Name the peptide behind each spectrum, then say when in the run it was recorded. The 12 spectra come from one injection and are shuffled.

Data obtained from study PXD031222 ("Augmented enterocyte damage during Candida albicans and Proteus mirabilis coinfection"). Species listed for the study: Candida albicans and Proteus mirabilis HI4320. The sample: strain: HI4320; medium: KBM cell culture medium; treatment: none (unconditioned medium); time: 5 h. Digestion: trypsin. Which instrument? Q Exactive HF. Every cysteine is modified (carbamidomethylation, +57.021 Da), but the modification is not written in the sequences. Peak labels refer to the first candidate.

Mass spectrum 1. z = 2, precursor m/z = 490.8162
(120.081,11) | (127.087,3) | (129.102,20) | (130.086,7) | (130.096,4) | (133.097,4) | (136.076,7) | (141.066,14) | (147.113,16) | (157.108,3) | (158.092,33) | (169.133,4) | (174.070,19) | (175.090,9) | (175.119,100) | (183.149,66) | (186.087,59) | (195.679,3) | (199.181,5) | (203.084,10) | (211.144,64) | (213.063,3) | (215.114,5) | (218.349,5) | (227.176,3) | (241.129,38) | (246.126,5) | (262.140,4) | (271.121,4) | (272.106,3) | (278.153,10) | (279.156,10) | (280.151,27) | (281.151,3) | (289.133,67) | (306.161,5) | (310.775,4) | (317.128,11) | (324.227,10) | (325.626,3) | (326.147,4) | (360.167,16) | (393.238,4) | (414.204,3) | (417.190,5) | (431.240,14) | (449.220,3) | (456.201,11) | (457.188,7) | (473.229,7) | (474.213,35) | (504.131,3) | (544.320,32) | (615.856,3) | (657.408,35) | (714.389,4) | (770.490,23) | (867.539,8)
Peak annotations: 175.12 y1 +R, 431.24 y4 +ANA, 544.32 y5 +I, 657.41 y6 +I, 770.49 y7 +L, 867.54 y8 +P, 211.14 b2 +IP, 324.23 b3 +L, 157.11 y1-H2O, 158.09 y1-NH3, 414.20 y4-NH3, 183.15 a2, 186.09 internal AN, 199.18 internal LI-CO, 227.18 internal LI
Likeliest peptide: IPLIIANAR
Estimated probability: 99%
Retention time: 69.5 min

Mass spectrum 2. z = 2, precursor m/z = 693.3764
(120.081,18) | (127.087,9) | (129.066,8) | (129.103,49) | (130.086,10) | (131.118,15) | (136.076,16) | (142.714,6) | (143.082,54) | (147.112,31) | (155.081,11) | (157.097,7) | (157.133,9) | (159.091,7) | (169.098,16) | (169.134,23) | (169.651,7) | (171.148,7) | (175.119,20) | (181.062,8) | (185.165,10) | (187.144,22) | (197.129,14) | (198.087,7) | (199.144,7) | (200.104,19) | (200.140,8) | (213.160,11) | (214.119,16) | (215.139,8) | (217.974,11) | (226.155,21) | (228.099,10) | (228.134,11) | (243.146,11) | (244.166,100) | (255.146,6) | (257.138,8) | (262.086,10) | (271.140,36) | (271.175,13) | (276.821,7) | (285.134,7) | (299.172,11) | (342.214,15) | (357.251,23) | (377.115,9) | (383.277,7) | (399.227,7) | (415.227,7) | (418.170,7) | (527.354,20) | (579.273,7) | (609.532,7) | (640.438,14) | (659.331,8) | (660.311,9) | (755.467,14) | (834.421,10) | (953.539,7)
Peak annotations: 147.11 y1 +K, 244.17 y2 +P, 357.25 y3 +L, 527.35 y5 +GL, 640.44 y6 +L, 755.47 y7 +D, 143.08 b2 +AA, 214.12 b3 +A, 271.14 b4 +G, 129.10 y1-H2O, 130.09 y1-NH3, 226.16 y2-H2O, 243.15 a4, 200.10 internal AAG, 228.13 internal AGV, 299.17 internal AAGV, 377.12 internal NM[Oxidation]D, 399.23 internal DLGL
Likeliest peptide: AAAGVNM[Oxidation]DLGLLPK
Estimated probability: 99%
Retention time: 78.5 min

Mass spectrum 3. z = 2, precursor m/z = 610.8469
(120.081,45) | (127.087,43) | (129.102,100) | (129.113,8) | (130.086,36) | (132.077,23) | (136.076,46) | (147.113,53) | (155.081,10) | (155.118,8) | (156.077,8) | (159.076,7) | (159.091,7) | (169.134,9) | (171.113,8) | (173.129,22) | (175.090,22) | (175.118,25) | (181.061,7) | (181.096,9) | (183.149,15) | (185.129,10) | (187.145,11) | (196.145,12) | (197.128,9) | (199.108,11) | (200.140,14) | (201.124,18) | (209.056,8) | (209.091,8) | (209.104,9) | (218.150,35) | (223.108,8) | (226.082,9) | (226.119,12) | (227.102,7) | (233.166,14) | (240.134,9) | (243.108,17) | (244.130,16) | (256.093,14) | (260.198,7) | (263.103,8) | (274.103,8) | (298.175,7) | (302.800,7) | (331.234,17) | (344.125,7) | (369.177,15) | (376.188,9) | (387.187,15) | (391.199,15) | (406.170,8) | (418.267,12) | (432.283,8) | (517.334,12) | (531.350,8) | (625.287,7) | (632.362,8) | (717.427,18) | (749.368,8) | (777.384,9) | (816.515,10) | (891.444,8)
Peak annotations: 147.11 y1 +K, 218.15 y2 +A, 331.23 y3 +I, 531.35 y5 +SI, 717.43 y7 +AD, 244.13 b2 +KD, 391.20 b3 +F, 777.38 b7, 129.10 y1-H2O, 130.09 y1-NH3, 200.14 y2-H2O, 201.12 y2-NH3, 226.12 b2-H2O, 227.10 b2-NH3, 256.09 internal ADS-H2O, 274.10 internal ADS, 376.19 internal DFI, 387.19 internal IADS, 120.08 imm. F
Likeliest peptide: KDFIADSIIAK
Estimated probability: 99%
Likely interfering peptide: NQYVTVVGTIK (2+, m/z 611.35): 243.11 b2, 260.20 y2, 406.17 b3, 418.27 y4, 517.33 y5, 816.52 y8
Retention time: 61.4 min

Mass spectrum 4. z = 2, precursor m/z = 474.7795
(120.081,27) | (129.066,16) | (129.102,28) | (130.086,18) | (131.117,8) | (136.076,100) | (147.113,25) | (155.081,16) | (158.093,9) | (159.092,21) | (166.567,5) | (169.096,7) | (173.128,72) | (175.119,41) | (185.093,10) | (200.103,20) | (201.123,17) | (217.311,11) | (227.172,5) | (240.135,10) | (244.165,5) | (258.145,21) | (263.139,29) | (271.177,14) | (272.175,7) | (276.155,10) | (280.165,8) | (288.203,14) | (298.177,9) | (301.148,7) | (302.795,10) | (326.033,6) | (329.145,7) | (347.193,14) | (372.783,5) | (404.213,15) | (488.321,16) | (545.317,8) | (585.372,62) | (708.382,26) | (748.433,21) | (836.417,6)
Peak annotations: 175.12 y1 +R, 288.20 y2 +I, 488.32 y4 +SI, 585.37 y5 +P, 748.43 y6 +Y, 201.12 b2 +SL, 158.09 y1-NH3, 271.18 y2-NH3, 173.13 a2, 185.09 internal PS, 280.17 internal PSI-H2O, 298.18 internal PSI, 136.08 imm. Y
Likeliest peptide: SLYPSIIR
Estimated probability: 99%
Retention time: 66.8 min

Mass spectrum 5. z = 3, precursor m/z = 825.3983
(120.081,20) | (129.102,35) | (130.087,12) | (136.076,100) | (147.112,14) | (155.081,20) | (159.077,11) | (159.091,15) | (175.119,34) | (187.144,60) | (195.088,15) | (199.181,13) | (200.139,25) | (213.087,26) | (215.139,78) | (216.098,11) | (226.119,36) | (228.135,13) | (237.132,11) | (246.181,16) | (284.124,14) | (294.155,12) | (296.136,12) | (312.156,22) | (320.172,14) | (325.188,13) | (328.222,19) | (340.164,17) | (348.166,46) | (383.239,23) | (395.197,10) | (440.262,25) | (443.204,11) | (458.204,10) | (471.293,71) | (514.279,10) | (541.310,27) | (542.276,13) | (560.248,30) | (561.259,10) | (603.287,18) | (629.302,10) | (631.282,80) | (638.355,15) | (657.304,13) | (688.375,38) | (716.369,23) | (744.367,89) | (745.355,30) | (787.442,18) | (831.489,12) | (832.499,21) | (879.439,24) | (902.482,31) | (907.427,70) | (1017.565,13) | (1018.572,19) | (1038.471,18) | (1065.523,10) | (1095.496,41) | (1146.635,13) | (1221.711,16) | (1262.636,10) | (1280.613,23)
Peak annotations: 147.11 y1 +K, 246.18 y2 +V, 383.24 y3 +H, 440.26 y4 +G, 541.31 y5 +T, 688.38 y6 +F, 787.44 y7 +V, 902.48 y8 +D, 1065.52 y9 +Y, 1280.61 y12 +GGT, 348.17 b3 +[Gln->pyro-Glu]-QVH, 560.25 b5 +PD, 631.28 b6 +A, 744.37 b7 +L, 907.43 b8 +Y, 1038.47 b9 +M, 1095.50 b10 +G, 129.10 y1-H2O, 130.09 y1-NH3, 320.17 a3, 603.29 a6, 716.37 a7, 879.44 a8, 159.08 internal GT, 195.09 internal GH, 213.09 internal PD, 216.10 internal GGT, 237.13 internal VH, 284.12 internal PDA, 294.16 internal GHV, 296.14 internal TGH, 443.20 internal FTGH, 120.08 imm. F, 136.08 imm. Y
Likeliest peptide: [Gln->pyro-Glu]-QVHPDALYMGVGGTYDVFTGHVK
Estimated probability: 99%
Retention time: 145.7 min

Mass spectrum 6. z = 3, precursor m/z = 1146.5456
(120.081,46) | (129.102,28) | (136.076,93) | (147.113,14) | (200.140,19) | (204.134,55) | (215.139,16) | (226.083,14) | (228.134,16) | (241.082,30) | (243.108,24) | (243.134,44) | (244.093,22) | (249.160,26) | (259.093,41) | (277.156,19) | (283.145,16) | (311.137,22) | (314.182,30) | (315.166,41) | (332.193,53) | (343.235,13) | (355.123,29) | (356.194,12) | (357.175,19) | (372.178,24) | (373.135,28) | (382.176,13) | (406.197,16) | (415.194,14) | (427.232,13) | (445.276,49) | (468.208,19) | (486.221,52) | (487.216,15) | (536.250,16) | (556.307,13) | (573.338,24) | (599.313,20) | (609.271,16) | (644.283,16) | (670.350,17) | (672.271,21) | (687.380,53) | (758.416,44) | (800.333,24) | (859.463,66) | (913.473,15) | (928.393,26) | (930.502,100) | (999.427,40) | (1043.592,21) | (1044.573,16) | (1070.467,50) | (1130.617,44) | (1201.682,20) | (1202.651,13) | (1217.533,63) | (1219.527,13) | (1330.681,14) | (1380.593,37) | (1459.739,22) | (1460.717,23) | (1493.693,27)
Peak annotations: 147.11 y1 +K, 204.13 y2 +G, 332.19 y3 +Q, 445.28 y4 +L, 573.34 y5 +Q, 687.38 y6 +N, 758.42 y7 +A, 859.46 y8 +T, 930.50 y9 +A, 1043.59 y10 +I, 1130.62 y11 +S, 1459.74 y14 +EEA, 672.27 b6, 800.33 b7 +Q, 928.39 b8 +Q, 999.43 b9 +A, 1070.47 b10 +A, 1217.53 b11 +F, 609.27 b11++, 1380.59 b12 +Y, 1493.69 b13 +I, 129.10 y1-H2O, 314.18 y3-H2O, 315.17 y3-NH3, 556.31 y5-NH3, 670.35 y6-NH3, 913.47 y9-NH3, 644.28 a6, 200.14 internal NI-CO, 215.14 internal IE-CO, 226.08 internal EN-H2O, 228.13 internal NI, 241.08 internal EE-H2O, 243.11 internal NQ, 243.13 internal IE, 244.09 internal EN, 249.16 internal YI-CO, 259.09 internal EE, 277.16 internal YI, 283.15 internal FY-CO, 311.14 internal FY, 355.12 internal EEN-H2O, 356.19 internal NQL, 357.18 internal ENI, 372.18 internal IEE, 373.14 internal EEN, 382.18 internal AFY, 406.20 internal YIE, 415.19 internal TANQ, 427.23 internal ANQL, 486.22 internal IEEN, 120.08 imm. F, 136.08 imm. Y
Likeliest peptide: YGENAHQQAAFYIEENIEEASIATANQLQGK
Estimated probability: 99%
Retention time: 156.6 min

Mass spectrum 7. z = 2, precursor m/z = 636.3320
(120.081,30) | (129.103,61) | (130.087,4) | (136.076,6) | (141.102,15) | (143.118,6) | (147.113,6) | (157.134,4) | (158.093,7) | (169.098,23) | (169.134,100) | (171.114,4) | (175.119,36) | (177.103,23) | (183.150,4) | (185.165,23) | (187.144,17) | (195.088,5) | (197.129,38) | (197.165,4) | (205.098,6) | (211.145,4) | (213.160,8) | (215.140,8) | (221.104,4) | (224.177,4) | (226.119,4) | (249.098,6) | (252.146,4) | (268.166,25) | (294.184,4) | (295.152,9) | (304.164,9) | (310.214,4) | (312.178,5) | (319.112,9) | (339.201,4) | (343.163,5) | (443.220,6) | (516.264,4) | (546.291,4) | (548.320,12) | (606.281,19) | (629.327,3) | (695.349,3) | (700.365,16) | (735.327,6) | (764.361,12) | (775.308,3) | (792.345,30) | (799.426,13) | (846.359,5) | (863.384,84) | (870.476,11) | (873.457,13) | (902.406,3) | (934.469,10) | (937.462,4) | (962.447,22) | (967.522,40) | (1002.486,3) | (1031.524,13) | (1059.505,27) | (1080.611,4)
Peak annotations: 175.12 y1 +R, 312.18 y2 +H, 443.22 y3 +M, 606.28 y4 +Y, 735.33 y5 +E, 792.35 y6 +G, 863.38 y7 +A, 962.45 y8 +V, 1059.51 y9 +P, 213.16 b2 +VL, 310.21 b3 +P, 158.09 y1-NH3, 295.15 y2-NH3, 775.31 y6-NH3, 846.36 y7-NH3, 185.17 a2, 268.17 internal PVA, 136.08 imm. Y
Likeliest peptide: VLPVAGEYMHR
Estimated probability: 99%
Likely interfering peptide: KLPAVAM[Oxidation]LEER (2+, m/z 636.85): 304.16 y2, 546.29 y4, 764.36 y6, 934.47 y8, 1031.52 y9
Retention time: 48.5 min

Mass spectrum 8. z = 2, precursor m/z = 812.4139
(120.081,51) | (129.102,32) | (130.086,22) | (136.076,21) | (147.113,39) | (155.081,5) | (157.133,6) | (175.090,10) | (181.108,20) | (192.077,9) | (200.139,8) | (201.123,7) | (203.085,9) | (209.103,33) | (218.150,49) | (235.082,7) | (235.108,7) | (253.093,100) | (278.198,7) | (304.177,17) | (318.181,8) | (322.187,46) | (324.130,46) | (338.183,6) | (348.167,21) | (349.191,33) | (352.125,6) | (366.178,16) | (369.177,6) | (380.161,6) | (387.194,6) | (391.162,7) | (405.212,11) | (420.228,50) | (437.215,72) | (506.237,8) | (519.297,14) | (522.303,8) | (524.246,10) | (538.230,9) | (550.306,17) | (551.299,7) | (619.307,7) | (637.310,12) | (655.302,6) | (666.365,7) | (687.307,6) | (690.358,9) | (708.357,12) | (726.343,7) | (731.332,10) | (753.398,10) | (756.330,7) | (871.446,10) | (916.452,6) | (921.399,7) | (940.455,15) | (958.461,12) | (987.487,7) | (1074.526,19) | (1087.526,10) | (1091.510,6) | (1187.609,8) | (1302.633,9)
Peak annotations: 147.11 y1 +K, 218.15 y2 +A, 349.19 y3 +M, 420.23 y4 +A, 519.30 y5 +V, 666.37 y6 +F, 753.40 y7 +S, 916.45 y8 +Y, 987.49 y9 +A, 1074.53 y10 +S, 1187.61 y11 +I, 1302.63 y12 +D, 322.19 b3 +IAH, 437.22 b4 +D, 550.31 b5 +I, 958.46 b9, 129.10 y1-H2O, 130.09 y1-NH3, 200.14 y2-H2O, 201.12 y2-NH3, 304.18 b3-H2O, 690.36 b7-H2O, 940.46 b9-H2O, 1087.53 b10-H2O, 157.13 a2, 522.30 a5, 175.09 internal AM-CO, 181.11 internal AH-CO, 203.09 internal AM, 209.10 internal AH, 235.11 internal AY, 253.09 internal HD, 318.18 internal FVA, 324.13 internal AHD, 366.18 internal HDI, 405.21 internal SFVA, 120.08 imm. F, 136.08 imm. Y
Likeliest peptide: IAHDISAYSFVAMAK
Estimated probability: 99%
Retention time: 96.0 min

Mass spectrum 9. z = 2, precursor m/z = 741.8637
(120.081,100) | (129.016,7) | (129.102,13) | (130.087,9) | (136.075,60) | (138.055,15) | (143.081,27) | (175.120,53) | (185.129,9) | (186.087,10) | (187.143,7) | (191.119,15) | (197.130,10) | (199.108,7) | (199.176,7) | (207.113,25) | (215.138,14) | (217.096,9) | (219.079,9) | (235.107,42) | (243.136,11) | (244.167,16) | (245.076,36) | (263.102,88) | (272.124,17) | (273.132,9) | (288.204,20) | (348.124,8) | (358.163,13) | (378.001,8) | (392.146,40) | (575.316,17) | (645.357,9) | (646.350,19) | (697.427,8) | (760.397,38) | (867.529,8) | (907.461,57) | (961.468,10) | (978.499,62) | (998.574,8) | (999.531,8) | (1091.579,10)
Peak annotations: 175.12 y1 +R, 575.32 y5, 646.35 y6 +A, 760.40 y7 +N, 907.46 y8 +F, 978.50 y9 +A, 1091.58 y10 +L, 263.10 b2 +FD, 392.15 b3 +E, 961.47 y9-NH3, 235.11 a2, 185.13 internal LA, 186.09 internal NA, 187.14 internal TL-CO, 197.13 internal TL-H2O, 215.14 internal TL, 243.14 internal EL, 245.08 internal DE, 358.16 internal DEL, 120.08 imm. F
Likeliest peptide: FDELAFNAGTLER
Estimated probability: 99%
Retention time: 107.7 min

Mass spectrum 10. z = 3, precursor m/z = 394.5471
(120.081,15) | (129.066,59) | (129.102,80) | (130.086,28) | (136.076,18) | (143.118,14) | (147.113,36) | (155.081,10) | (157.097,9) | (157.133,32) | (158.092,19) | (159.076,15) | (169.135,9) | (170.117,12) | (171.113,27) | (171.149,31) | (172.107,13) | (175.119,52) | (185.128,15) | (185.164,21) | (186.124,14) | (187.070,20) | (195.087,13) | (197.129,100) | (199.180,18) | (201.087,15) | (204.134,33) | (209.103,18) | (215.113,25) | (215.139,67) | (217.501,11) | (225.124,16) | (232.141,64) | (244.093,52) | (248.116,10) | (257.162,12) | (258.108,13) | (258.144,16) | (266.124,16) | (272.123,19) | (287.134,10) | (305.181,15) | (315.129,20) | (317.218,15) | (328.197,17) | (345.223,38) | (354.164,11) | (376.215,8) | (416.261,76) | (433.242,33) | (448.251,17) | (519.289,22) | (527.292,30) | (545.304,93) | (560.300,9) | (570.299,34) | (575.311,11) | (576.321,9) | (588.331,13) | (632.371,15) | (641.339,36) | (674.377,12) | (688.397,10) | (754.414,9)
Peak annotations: 147.11 y1 +K, 204.13 y2 +G, 305.18 y3 +T, 376.22 y4 +A, 433.24 y5 +G, 570.30 y6 +H, 641.34 y7 +A, 754.41 y8 +L, 171.11 b2 +LG, 129.10 y1-H2O, 130.09 y1-NH3, 186.12 y2-H2O, 143.12 a2
Likeliest peptide: LGADALAHGATGK
Estimated probability: 99%
Retention time: 27.4 min

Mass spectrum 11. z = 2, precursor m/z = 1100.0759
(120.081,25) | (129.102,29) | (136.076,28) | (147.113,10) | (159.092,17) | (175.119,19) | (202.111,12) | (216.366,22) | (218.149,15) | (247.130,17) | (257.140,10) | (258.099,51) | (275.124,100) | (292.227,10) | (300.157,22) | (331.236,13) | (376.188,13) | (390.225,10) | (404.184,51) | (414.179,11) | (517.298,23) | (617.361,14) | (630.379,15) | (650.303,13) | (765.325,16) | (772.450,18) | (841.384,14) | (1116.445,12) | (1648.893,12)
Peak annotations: 147.11 y1 +K, 218.15 y2 +A, 331.24 y3 +L, 517.30 y5 +GE, 630.38 y6 +L, 772.45 y8 +AA, 1648.89 y16, 275.12 b2 +HH, 650.30 b5 +FEV, 765.33 b6 +D, 129.10 y1-H2O, 404.18 b3-H2O, 247.13 a2, 300.16 internal LGE, 376.19 internal FEV, 414.18 internal HFE, 120.08 imm. F, 136.08 imm. Y
Likeliest peptide: HHFEVDTSYVIVAALGELAK
Estimated probability: 99%
Retention time: 167.5 min

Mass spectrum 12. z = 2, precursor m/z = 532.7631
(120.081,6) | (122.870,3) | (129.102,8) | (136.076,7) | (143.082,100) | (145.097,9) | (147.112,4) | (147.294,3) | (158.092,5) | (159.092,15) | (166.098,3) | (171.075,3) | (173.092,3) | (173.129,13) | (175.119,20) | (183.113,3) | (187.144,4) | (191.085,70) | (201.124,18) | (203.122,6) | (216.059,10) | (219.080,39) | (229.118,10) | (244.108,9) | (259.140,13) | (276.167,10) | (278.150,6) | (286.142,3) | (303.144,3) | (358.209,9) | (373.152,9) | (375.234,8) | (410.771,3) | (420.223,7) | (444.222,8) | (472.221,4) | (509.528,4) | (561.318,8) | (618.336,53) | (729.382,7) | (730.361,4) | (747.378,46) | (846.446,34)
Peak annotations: 175.12 y1 +R, 276.17 y2 +T, 375.23 y3 +V, 561.32 y4 +W, 618.34 y5 +G, 747.38 y6 +E, 846.45 y7 +V, 219.08 b2 +SM, 158.09 y1-NH3, 259.14 y2-NH3, 358.21 y3-NH3, 191.09 a2, 173.13 internal VT-CO, 183.11 internal VT-H2O, 201.12 internal VT, 229.12 internal VE, 244.11 internal GW, 286.14 internal VEG, 373.15 internal EGW, 444.22 internal GWVT, 472.22 internal VEGW, 159.09 imm. W
Likeliest peptide: SMVEGWVTR
Estimated probability: 99%
Retention time: 57.1 min